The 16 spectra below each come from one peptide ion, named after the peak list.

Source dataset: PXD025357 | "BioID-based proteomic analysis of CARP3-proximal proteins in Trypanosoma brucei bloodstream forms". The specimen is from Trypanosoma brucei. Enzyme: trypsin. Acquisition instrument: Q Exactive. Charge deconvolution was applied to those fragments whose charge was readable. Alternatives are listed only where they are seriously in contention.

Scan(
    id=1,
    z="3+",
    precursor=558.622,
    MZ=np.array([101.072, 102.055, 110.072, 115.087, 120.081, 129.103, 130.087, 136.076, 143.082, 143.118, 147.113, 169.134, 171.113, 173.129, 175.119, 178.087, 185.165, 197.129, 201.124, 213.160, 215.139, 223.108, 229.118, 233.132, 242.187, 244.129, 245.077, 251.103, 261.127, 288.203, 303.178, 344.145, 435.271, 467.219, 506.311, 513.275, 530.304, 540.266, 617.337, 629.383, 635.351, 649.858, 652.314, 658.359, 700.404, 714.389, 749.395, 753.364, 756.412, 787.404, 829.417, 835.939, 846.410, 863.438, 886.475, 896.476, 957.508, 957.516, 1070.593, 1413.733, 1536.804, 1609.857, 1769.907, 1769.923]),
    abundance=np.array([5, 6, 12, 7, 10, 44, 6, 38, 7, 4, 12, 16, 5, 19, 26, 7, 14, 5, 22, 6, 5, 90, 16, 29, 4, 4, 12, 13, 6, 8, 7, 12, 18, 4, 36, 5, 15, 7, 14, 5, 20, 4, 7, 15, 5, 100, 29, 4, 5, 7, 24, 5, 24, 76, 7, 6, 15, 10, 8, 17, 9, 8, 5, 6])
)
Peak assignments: imm(Q) 101.072 | imm(E) 102.055 | y1 175.119 | b2-CH4SO 197.129 | a2 233.132 | b2 261.127 | y2 303.178 | int. DEV 344.145 | y4-NH3 513.275 | y4 530.304 | b5-CH4SO 540.266 | y5 617.337 | y11^2+ 649.858 | y6 714.389 | y7 829.417 | b8-CH4SO 896.476 | y8 957.508 | y9 1070.593 | y12 1413.733
Call: M[Oxidation]IDEVIKDPSNIQR - 99%
Modified residues: oxidation on M1 | Calculated mass: 1672.8454 Da | Matched intensity: 31% | Protein's organism: Trypanosoma brucei | Neutral mass: 1672.844 Da

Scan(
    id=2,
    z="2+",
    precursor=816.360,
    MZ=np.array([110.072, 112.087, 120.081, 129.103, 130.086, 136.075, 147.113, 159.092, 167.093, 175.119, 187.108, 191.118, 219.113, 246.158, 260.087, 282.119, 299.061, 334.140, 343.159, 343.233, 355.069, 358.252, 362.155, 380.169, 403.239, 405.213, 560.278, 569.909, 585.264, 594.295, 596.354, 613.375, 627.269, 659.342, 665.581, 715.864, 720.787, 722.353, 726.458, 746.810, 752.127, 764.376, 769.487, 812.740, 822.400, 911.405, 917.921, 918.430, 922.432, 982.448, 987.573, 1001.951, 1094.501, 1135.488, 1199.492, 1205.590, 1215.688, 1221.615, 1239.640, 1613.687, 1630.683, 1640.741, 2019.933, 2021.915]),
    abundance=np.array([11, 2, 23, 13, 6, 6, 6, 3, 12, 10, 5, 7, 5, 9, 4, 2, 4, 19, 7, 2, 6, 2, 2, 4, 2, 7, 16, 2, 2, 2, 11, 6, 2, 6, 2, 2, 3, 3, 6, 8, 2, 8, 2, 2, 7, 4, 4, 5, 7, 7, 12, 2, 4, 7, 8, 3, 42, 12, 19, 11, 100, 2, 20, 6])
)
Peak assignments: imm(F) 120.081 | y1-H2O 129.103 | y1-NH3 130.086 | y1 147.113 | a2 191.118 | b2 219.113 | b3 334.140 | y8 764.376 | y9 911.405 | y10 982.448 | y12 1199.492
Call: FADVGC[Carbamidomethyl]AM[Oxidation]GSGTDVTK - 90%
Modified residues: carbamidomethylation on C6 and oxidation on M8 | Calculated mass: 1630.6967 Da | Matched intensity: 19% | Protein's organism: Trypanosoma brucei | Neutral mass: 1630.705 Da

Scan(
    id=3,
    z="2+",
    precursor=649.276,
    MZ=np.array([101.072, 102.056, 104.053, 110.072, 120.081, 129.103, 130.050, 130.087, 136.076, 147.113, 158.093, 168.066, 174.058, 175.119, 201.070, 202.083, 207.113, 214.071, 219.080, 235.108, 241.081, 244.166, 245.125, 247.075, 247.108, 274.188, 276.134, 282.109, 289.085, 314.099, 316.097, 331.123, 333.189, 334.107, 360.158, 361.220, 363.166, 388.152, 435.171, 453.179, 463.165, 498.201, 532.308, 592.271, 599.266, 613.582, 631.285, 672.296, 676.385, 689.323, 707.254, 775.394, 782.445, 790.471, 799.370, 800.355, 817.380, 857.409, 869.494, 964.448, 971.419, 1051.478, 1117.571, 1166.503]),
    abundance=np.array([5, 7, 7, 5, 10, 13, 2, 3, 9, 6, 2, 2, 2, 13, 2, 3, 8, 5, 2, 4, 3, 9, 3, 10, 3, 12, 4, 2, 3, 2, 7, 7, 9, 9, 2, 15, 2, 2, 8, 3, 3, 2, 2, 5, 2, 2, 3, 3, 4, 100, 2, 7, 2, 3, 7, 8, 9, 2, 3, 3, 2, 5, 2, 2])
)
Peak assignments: imm(Q) 101.072 | imm(M) 104.053 | imm(F) 120.081 | y1-NH3 158.093 | y1 175.119 | int. SF-CO 207.113 | a2 219.080 | int. SF 235.108 | b2 247.075 | int. FQ 276.134 | b3-H2O 316.097 | y3 333.189 | b3 334.107 | int. SFQ 363.166 | b4-H2O 463.165 | y6 592.271 | y7-NH3 672.296 | y7 689.323 | y8-H2O 799.370 | y8-NH3 800.355 | y8 817.380 | y9 964.448 | y10 1051.478 | y11 1166.503
Call: MDSFQPGSDSAR - 99%
Modified residues: none | Calculated mass: 1296.5405 Da | Matched intensity: 58% | Protein's organism: Trypanosoma brucei | Neutral mass: 1296.537 Da

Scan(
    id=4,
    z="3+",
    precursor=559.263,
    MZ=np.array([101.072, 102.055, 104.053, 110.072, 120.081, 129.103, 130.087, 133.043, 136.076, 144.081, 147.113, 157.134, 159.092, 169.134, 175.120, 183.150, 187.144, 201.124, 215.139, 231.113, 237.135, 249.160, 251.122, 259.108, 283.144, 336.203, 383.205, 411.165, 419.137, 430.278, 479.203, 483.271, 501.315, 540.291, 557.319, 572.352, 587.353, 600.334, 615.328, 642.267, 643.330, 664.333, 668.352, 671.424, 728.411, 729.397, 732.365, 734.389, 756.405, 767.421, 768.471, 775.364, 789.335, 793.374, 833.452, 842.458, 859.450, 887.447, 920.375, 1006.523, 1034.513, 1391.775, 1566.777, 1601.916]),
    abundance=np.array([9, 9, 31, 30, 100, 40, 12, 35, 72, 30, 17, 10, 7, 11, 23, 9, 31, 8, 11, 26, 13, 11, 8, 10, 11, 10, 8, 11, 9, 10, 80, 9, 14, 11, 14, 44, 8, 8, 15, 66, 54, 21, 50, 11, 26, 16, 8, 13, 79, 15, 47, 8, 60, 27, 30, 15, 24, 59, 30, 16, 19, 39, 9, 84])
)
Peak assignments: imm(E) 102.055 | imm(M) 104.053 | imm(F) 120.081 | imm(C(cam)) 133.043 | imm(Y) 136.076 | y1 175.120 | b2-NH3 237.135 | b3 383.205 | y4 479.203 | y5 642.267 | a6 728.411 | b6 756.405 | y6 789.335 | a7 859.450 | b7 887.447 | y7 920.375 | a8 1006.523 | b8 1034.513
Call: RPEPYIMFYGSC[Carbamidomethyl]R - 99%
Modified residues: carbamidomethylation on C12 | Calculated mass: 1674.7647 Da | Matched intensity: 45% | Protein's organism: Trypanosoma brucei | Neutral mass: 1674.767 Da

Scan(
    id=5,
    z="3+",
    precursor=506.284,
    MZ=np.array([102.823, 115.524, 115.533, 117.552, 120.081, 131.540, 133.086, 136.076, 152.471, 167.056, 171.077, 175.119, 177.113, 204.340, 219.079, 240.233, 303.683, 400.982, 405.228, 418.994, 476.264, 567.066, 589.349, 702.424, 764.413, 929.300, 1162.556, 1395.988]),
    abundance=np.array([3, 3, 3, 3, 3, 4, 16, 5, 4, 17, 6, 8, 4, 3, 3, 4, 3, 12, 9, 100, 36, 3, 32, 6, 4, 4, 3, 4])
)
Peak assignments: y1 175.119 | y3 405.228 | y4 476.264 | y5 589.349
Call: VDTAVTEVLLAMVR - 90%
Modified residues: none | Calculated mass: 1515.8331 Da | Matched intensity: 28% | Protein's organism: Trypanosoma brucei | Neutral mass: 1515.830 Da

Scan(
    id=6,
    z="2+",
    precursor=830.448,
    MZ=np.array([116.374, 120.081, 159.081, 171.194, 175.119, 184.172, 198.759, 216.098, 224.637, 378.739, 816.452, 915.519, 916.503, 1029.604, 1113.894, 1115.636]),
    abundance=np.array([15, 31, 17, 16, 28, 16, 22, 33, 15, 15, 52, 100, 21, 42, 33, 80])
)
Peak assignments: y1 175.119 | b2 216.098 | y8 816.452 | y9 915.519 | y11 1115.636
Call: SQDTLSLVAALLSADR - 90%
Modified residues: none | Calculated mass: 1658.8839 Da | Matched intensity: 55% | Protein's organism: Trypanosoma brucei | Neutral mass: 1658.881 Da

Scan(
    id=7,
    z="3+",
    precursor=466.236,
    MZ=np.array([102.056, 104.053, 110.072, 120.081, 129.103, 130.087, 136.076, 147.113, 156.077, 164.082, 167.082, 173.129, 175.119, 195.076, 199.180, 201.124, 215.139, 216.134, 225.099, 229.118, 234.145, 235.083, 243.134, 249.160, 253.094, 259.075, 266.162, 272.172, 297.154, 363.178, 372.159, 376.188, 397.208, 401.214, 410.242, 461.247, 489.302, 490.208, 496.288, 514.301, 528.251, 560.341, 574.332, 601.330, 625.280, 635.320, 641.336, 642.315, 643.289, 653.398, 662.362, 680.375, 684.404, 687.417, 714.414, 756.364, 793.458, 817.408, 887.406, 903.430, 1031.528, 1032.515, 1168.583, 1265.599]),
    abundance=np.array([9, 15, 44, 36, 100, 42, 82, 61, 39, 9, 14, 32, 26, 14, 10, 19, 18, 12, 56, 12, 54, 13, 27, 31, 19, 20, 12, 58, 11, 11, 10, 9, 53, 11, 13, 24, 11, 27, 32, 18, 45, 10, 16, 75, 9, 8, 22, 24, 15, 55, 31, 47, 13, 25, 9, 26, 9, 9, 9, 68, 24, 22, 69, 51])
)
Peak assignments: imm(M) 104.053 | imm(H) 110.072 | imm(F) 120.081 | y1-H2O 129.103 | y1-NH3 130.087 | imm(Y) 136.076 | y1 147.113 | a2 201.124 | y2-H2O 216.134 | int. DH-CO 225.099 | b2 229.118 | y2 234.145 | int. DH 253.094 | int. HK 266.162 | int. FDL 376.188 | y3 397.208 | y4 528.251 | b5 641.336 | y10^2+ 642.315 | b6 756.364 | y7 903.430 | y8 1031.528 | y9 1168.583 | y10-H2O 1265.599
Call: IDHKFDLMYSK - 99%
Modified residues: none | Calculated mass: 1395.6857 Da | Matched intensity: 53% | Protein's organism: Trypanosoma brucei | Neutral mass: 1395.686 Da

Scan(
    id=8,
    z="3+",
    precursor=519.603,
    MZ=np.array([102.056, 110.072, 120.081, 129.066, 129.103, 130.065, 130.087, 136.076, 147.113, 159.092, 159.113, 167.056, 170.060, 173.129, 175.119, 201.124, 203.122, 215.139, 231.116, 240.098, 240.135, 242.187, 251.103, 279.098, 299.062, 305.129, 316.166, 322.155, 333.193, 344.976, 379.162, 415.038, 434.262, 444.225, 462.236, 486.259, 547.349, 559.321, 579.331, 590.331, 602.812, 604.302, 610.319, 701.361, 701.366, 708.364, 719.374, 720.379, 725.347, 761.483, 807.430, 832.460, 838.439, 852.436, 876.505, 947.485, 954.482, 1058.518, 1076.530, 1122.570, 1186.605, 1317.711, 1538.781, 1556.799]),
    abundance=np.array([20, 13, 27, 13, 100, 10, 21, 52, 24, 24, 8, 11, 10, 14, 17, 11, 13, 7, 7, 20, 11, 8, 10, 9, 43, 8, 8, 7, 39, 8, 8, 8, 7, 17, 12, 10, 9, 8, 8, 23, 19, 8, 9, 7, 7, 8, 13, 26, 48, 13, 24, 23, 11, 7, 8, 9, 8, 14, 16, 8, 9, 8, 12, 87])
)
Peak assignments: imm(E) 102.056 | y1-H2O 129.103 | y1-NH3 130.087 | y1 147.113 | imm(W) 159.092 | b2 240.098 | y2-NH3 316.166 | y2 333.193 | y3-H2O 444.225 | y3 462.236 | int. LKED 486.259 | y4 590.331 | y9^2+ 602.812 | b10-NH3^2+ 604.302 | b5 610.319 | y5-H2O 701.361 | y5 719.374 | b6 725.347 | y6 832.460 | b7 838.439 | y7 947.485 | y8-H2O 1058.518 | y8 1076.530 | y9-H2O 1186.605 | y10 1317.711 | prec 1556.799
Call: [Gln->pyro-Glu]-QQLKEDLEKEWK - 99%
Modified residues: cyclisation to pyroglutamate on the N-terminus | Calculated mass: 1555.7882 Da | Matched intensity: 55% | Protein's organism: Trypanosoma brucei | Neutral mass: 1555.787 Da

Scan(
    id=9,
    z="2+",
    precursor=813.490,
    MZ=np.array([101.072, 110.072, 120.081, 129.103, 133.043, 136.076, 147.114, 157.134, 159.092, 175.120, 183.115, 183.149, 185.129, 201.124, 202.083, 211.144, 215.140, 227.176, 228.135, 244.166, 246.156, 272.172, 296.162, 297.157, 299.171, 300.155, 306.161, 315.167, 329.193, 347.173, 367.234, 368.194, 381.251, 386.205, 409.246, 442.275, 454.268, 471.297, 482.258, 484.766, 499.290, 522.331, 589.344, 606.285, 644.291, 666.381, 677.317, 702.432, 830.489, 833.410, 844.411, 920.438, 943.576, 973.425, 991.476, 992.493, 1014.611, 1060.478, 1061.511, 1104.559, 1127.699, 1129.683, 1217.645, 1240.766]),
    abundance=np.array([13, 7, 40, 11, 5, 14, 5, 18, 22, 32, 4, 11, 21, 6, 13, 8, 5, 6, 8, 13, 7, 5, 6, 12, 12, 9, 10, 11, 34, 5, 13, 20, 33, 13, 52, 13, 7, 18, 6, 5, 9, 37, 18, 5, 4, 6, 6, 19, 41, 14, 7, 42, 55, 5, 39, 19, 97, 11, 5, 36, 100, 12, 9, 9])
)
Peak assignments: imm(Q) 101.072 | imm(F) 120.081 | a2 157.134 | y1 175.120 | int. SL-H2O 183.115 | b2 185.129 | int. SL 201.124 | int. NS 202.083 | int. LL 227.176 | int. LN 228.135 | y2 272.172 | int. LNS-H2O 297.157 | b3 299.171 | int. LNS 315.167 | y3 329.193 | b4-H2O 368.194 | b4 386.205 | y4 442.275 | a5 471.297 | b5-NH3 482.258 | b5 499.290 | y5 589.344 | b7-NH3 666.381 | y6 702.432 | y7 830.489 | y8 943.576 | y9 1014.611 | y10 1127.699 | y11 1240.766
Call: ALNSLLALQLFLGPR - 99%
Modified residues: none | Calculated mass: 1624.9665 Da | Matched intensity: 57% | Protein's organism: Trypanosoma brucei | Neutral mass: 1624.965 Da

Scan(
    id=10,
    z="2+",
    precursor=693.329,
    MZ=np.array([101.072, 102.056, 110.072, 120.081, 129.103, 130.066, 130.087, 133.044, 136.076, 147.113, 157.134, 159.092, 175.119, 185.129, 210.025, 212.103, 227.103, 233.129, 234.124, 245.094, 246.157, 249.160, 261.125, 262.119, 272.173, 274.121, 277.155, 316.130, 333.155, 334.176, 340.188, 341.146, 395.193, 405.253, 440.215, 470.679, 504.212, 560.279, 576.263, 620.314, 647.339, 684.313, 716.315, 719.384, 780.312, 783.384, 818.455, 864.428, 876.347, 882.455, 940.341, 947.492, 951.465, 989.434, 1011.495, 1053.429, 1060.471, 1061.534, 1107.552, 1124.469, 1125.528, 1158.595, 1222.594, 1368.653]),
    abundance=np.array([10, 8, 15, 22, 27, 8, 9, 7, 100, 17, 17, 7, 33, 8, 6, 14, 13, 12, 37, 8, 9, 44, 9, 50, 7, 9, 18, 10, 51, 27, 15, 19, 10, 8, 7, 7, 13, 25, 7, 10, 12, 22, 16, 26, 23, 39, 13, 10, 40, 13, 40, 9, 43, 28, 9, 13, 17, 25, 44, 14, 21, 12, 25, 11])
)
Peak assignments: imm(Q) 101.072 | imm(E) 102.056 | imm(Y) 136.076 | y1 175.119 | a2 233.129 | y2 246.157 | b2 261.125 | int. PNE 341.146 | int. PNEV 440.215 | b4 504.212 | y5-CH4SO 620.314 | y5 684.313 | y6-CH4SO 719.384 | y6 783.384 | y7-CH4SO 818.455 | y7 882.455 | y8-CH4SO 947.492 | y8 1011.495 | y9-CH4SO 1061.534 | y9 1125.528 | y10-CH4SO 1158.595 | y10 1222.594
Call: YPNEVVQYM[Oxidation]AR - 99%
Modified residues: oxidation on M9 | Calculated mass: 1384.6445 Da | Matched intensity: 35% | Neutral mass: 1384.643 Da

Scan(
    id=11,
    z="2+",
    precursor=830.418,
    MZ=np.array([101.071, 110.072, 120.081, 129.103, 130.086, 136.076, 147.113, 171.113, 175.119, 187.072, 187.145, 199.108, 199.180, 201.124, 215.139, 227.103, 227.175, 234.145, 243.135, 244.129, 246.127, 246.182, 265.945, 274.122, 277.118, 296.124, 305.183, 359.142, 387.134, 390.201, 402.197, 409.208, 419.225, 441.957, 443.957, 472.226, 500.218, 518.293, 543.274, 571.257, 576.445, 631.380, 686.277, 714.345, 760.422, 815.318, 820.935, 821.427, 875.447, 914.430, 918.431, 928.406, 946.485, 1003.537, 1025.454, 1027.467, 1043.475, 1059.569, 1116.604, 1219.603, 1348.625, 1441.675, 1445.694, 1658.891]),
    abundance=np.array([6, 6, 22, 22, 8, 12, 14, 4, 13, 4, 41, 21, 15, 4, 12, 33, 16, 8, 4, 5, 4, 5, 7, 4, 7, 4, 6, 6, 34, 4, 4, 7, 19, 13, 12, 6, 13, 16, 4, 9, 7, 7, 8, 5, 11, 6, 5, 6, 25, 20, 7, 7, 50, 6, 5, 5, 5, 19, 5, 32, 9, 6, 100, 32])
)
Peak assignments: y1-H2O 129.103 | y1-NH3 130.086 | y1 147.113 | int. AD 187.072 | a2 187.145 | int. PE-CO 199.108 | b2 215.139 | int. PE 227.103 | y2 234.145 | int. EI 243.135 | int. C[Carbamidomethyl]L-CO 246.127 | int. C[Carbamidomethyl]L 274.122 | y3 305.183 | int. PEC[Carbamidomethyl] 387.134 | y4-NH3 402.197 | y4 419.225 | int. LPEC[Carbamidomethyl] 500.218 | y5 518.293 | int. PEC[Carbamidomethyl]LA 571.257 | y6 631.380 | int. PEC[Carbamidomethyl]LAD 686.277 | b6 714.345 | y7 760.422 | y8 875.447 | y9 946.485 | y10 1059.569 | y11 1219.603 | y13 1445.694
Call: TLPEC[Carbamidomethyl]LADEIVNASK - 99%
Modified residues: carbamidomethylation on C5 | Calculated mass: 1658.8185 Da | Matched intensity: 63% | Protein's organism: Trypanosoma brucei | Neutral mass: 1658.821 Da

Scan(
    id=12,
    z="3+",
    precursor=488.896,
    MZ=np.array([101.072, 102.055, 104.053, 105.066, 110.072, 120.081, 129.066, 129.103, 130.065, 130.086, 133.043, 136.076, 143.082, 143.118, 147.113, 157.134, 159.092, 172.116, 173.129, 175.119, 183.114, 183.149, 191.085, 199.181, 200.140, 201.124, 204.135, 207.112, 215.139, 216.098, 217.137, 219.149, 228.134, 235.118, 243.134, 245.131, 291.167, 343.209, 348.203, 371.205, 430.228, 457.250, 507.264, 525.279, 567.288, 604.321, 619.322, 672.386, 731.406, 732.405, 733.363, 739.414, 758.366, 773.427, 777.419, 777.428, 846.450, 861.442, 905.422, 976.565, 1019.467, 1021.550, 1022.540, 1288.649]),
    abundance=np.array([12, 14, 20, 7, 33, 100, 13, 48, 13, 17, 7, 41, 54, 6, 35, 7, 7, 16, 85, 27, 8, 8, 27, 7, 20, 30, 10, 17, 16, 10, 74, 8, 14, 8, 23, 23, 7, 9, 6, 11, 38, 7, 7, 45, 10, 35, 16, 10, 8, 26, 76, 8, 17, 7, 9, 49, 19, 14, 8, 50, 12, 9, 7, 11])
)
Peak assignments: imm(M) 104.053 | imm(H) 110.072 | imm(F) 120.081 | y1-H2O 129.103 | y1-NH3 130.086 | imm(C(cam)) 133.043 | y1 147.113 | a2 191.085 | y3 371.205 | y7 758.366 | y8 905.422 | y9 1019.467
Call: SMNLNFGC[Carbamidomethyl]AVSHK - 90%
Modified residues: carbamidomethylation on C8 | Calculated mass: 1463.6650 Da | Matched intensity: 24% | Protein's organism: Trypanosoma brucei | Neutral mass: 1463.666 Da

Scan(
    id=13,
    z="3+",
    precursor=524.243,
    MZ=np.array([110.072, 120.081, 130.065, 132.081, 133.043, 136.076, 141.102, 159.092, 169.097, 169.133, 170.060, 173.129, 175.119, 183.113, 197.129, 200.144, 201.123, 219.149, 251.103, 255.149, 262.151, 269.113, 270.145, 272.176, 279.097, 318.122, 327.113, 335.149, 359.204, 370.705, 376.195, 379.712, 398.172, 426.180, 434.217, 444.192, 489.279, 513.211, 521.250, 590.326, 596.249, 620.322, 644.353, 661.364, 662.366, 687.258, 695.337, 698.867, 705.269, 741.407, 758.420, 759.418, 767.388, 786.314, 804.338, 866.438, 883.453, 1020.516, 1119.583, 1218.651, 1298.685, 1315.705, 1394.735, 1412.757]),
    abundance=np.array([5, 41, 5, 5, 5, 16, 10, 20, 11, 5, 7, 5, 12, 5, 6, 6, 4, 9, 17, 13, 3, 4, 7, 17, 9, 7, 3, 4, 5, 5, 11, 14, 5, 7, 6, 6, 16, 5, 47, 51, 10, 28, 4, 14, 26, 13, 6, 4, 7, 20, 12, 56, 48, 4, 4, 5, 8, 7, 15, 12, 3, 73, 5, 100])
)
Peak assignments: imm(F) 120.081 | a1 133.043 | y1 175.119 | y2-NH3 318.122 | b3-H2O 327.113 | y2 335.149 | b4-H2O 426.180 | y3 434.217 | b4 444.192 | y4 521.250 | y5 620.322 | b6-H2O 687.258 | b6 705.269 | y6 767.388 | b7 804.338
Call: C[Carbamidomethyl]PSVC[Carbamidomethyl]TVFVSVC[Carbamidomethyl]R - 99%
Modified residues: carbamidomethylation on C1, carbamidomethylation on C5 and carbamidomethylation on C12 | Calculated mass: 1569.7102 Da | Matched intensity: 26% | Protein's organism: Trypanosoma brucei | Neutral mass: 1569.707 Da

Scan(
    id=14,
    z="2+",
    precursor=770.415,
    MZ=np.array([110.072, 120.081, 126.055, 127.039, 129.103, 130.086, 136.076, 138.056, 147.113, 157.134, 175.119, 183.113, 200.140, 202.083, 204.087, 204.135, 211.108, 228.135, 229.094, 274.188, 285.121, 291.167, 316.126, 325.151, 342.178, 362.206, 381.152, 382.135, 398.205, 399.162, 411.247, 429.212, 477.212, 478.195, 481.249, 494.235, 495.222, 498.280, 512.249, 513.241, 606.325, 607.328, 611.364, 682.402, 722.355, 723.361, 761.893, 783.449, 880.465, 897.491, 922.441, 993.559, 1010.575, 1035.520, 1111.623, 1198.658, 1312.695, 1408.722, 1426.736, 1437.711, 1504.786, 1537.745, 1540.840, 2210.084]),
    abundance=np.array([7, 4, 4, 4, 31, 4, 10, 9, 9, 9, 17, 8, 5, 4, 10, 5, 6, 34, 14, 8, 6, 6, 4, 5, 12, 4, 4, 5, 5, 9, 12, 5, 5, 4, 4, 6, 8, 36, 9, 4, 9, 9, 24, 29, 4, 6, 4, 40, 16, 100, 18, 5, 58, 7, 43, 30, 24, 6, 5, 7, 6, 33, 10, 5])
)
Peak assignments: imm(H) 110.072 | y1 175.119 | a2 200.140 | int. NS 202.083 | b2-NH3 211.108 | b2 228.135 | int. NN 229.094 | y2 274.188 | int. NNS 316.126 | b3-NH3 325.151 | b3 342.178 | y3 411.247 | b4 429.212 | y4-NH3 481.249 | y4 498.280 | b5-H2O 512.249 | y5 611.364 | y6 682.402 | y7 783.449 | y8-NH3 880.465 | y8 897.491 | y9-NH3 993.559 | y9 1010.575 | y10 1111.623 | y11 1198.658 | y12 1312.695 | y13-H2O 1408.722 | y13 1426.736
Call: INNSTINTALSHVR - 99%
Modified residues: none | Calculated mass: 1538.8165 Da | Matched intensity: 66% | Neutral mass: 1538.815 Da

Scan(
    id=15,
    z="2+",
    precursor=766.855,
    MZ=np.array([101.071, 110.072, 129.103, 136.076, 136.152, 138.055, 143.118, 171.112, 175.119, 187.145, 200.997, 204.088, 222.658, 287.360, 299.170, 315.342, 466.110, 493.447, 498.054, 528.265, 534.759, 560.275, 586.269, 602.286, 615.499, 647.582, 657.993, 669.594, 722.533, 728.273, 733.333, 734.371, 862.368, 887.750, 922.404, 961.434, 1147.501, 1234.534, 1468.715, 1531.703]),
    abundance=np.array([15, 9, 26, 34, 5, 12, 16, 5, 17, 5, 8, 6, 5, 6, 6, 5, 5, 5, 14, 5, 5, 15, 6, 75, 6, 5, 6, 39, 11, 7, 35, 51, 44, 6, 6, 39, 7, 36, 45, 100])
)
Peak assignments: imm(Q) 101.071 | a2 143.118 | b2 171.112 | y1 175.119 | b3 299.170 | y5 602.286 | y6 733.333 | y7 862.368 | y8 961.434 | y10 1147.501 | y11 1234.534
Call: GLQSGEVEMPSNER - 99%
Modified residues: none | Calculated mass: 1531.6937 Da | Matched intensity: 39% | Protein's organism: Trypanosoma brucei | Neutral mass: 1531.695 Da

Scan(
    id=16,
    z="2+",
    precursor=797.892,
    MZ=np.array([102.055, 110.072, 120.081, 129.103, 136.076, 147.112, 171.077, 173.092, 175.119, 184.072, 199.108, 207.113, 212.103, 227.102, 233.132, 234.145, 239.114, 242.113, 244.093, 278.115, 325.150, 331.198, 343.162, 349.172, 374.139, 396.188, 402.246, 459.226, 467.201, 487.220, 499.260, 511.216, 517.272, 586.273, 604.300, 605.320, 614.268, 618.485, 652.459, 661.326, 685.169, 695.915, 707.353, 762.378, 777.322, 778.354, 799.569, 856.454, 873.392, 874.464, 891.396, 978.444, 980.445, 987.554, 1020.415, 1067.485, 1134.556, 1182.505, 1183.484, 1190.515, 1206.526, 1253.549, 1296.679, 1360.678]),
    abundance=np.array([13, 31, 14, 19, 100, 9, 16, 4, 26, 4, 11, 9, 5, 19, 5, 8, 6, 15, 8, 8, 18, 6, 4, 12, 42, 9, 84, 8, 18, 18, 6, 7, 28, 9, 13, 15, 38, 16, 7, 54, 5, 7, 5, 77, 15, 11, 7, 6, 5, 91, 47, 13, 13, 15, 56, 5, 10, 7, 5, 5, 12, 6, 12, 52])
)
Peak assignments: imm(E) 102.055 | y1-H2O 129.103 | imm(Y) 136.076 | y1 147.112 | a2 207.113 | int. PEM[Oxidation] 374.139 | int. M[Oxidation]LPT 459.226 | int. PEM[Oxidation]L 487.220 | y5 605.320 | y13-H2O^2+ 707.353 | y8-H2O 856.454 | y8 874.464 | y9 987.554 | y12-CH4SO 1296.679 | y12 1360.678
Call: YAPEM[Oxidation]LPTATQTQK - 90%
Modified residues: oxidation on M5 | Calculated mass: 1593.7709 Da | Matched intensity: 34% | Protein's organism: Trypanosoma brucei | Neutral mass: 1593.769 Da